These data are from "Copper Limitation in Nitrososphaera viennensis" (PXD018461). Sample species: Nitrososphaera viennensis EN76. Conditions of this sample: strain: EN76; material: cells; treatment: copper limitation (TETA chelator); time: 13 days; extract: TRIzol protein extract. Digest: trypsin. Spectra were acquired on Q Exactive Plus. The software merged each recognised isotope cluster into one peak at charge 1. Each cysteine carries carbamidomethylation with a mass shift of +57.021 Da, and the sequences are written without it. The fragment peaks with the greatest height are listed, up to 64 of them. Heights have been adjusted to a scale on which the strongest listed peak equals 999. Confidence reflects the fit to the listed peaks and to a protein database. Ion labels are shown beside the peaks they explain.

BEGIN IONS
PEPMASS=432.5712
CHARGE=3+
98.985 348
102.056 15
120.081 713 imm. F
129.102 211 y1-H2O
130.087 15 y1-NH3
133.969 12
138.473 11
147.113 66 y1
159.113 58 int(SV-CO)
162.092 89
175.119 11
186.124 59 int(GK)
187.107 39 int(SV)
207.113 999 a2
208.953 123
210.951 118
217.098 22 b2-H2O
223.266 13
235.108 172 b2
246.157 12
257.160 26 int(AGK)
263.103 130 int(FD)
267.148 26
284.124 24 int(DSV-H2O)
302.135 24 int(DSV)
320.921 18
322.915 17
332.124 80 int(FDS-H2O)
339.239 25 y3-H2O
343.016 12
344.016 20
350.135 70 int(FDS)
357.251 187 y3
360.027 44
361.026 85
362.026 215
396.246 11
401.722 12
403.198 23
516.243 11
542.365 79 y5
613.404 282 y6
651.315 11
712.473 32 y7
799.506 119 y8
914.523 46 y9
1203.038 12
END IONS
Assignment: SFFDSVAGKPLK
Confidence in the match: confident
Mods: none; Intensity explained: 73%